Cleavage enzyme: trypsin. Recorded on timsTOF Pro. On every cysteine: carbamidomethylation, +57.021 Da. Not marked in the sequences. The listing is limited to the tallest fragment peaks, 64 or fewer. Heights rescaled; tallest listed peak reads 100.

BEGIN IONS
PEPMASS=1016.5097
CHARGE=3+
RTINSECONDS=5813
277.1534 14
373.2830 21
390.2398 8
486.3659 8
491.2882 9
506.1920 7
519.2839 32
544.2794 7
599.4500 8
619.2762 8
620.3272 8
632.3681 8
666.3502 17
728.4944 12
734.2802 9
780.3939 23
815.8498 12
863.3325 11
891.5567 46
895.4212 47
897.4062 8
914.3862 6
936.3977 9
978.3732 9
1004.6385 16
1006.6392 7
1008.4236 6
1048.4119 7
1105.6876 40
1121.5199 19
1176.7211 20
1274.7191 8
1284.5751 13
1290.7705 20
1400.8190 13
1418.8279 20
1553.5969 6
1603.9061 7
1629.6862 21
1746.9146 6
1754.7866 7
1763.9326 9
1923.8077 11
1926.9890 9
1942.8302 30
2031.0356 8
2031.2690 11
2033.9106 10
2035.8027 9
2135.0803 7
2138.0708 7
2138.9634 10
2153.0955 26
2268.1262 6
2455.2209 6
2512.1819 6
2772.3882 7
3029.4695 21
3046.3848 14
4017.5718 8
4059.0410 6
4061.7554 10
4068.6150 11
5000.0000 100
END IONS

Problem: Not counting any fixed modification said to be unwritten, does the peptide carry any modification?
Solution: No, none to report.

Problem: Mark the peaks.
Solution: 373.2830 is y3; 486.3659 is y4; 599.4500 is y5; 728.4944 is y6; 891.5567 is y7; 1004.6385 is y8; 1105.6876 is y9; 1176.7211 is y10; 1290.7705 is y11; 1418.8279 is y12; 1603.9061 is y14; 1763.9326 is y15; 1926.9890 is y16; 2153.0955 is y18; 2268.1262 is y19; 277.1534 is b2; 390.2398 is b3; 519.2839 is b4; 666.3502 is b5; 780.3939 is b6; 895.4212 is b7; 1121.5199 is b9; 1284.5751 is b10; 1629.6862 is b13; 1942.8302 is b16; 1400.8190 is y12-18; 1746.9146 is y15-17; 2135.0803 is y18-18; 2138.9634 is b18-18; 491.2882 is a4; 506.1920 is int EFND

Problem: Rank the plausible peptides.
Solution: YLIEFNDPEYCNAQNATIYELILLK [0.99]

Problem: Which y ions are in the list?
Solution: y3, y4, y5, y6, y7, y8, y9, y10, y11, y12, y14, y15, y16, y18 and y19.

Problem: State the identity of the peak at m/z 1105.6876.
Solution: At m/z 1105.6876: y9, corresponding to the last 9 residues (TIYELILLK), charge 1+.

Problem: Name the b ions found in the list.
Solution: b2, b3, b4, b5, b6, b7, b9, b10, b13 and b16.